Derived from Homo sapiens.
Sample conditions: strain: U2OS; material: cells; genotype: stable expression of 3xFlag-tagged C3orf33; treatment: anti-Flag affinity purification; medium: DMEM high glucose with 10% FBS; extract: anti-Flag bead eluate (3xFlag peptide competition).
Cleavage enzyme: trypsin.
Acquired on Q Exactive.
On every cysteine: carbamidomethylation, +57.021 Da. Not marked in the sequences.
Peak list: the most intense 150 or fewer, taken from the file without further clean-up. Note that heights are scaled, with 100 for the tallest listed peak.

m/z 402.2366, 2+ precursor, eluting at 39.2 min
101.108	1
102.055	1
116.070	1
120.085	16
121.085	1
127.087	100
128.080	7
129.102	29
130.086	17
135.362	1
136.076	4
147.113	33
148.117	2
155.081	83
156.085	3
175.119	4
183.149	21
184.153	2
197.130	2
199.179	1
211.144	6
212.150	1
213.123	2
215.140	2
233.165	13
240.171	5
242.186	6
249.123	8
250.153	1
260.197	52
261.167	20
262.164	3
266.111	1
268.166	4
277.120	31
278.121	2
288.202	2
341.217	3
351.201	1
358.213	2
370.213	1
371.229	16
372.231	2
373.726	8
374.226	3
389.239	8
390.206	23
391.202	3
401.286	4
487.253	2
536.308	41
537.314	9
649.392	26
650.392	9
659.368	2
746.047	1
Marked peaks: 101.108 imm K, 102.055 imm E, 127.087 a2, 129.102 y1-H2O, 130.086 y1-NH3, 147.113 y1, 148.117 y1 iso1, 155.081 b2, 156.085 b2 iso1, 183.149 internal PI-CO, 184.153 internal PI-CO iso1, 211.144 internal PI, 212.150 internal PI iso1, 240.171 a3, 242.186 y2-H2O, 249.123 internal FE-CO, 250.153 b3-H2O, 260.197 y2, 268.166 b3, 277.120 internal FE, 278.121 internal FE iso1, 358.213 internal PIF, 371.229 y3-H2O, 372.231 y3-H2O iso1, 373.726 y6(2+), 374.226 y6(2+) iso1, 389.239 y3, 487.253 internal PIFE, 536.308 y4, 537.314 y4 iso1, 649.392 y5, 650.392 y5 iso1
Match: GPIFELK
Match confidence: 0.99
Alternatives: n/a
Modifications: none
Share of listed intensity explained: 82%
Cleavages seen: 6 of 6
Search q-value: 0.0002
Protein match: Cell death regulator Aven (AVEN, Q9NQS1)
Location: 239-245
Species: Homo sapiens
Neutral mass: 802.459 Da
Order taken from the database: none